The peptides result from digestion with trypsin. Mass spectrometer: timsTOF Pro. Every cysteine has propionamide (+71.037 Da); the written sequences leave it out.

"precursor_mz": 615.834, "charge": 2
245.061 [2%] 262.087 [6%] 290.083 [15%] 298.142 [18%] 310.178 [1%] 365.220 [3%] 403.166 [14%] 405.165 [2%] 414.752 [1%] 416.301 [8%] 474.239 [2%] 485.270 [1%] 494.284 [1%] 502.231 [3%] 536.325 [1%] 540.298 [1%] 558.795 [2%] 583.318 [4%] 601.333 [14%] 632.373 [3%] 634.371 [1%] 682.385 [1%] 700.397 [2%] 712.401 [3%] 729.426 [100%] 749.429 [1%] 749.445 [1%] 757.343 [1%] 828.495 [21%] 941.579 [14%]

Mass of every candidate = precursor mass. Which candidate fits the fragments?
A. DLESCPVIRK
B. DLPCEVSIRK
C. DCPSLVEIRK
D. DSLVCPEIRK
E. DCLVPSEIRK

DCLVPSEIRK, candidate E. b and y ion matches: 1 for A, 1 for B, 3 for C, 1 for D and 10 for E.

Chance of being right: 99%
Peak annotations: y3+ = 416.301, y5+ = 632.373, y6+ = 729.426, y6++ = 365.220, y7+ = 828.495, y7++ = 414.752, y8+ = 941.579, b2+ = 290.083, b3+ = 403.166, b4+ = 502.231, y6-NH3+ = 712.401, a2+ = 262.087, a4+ = 474.239, internal PSEIR = 583.318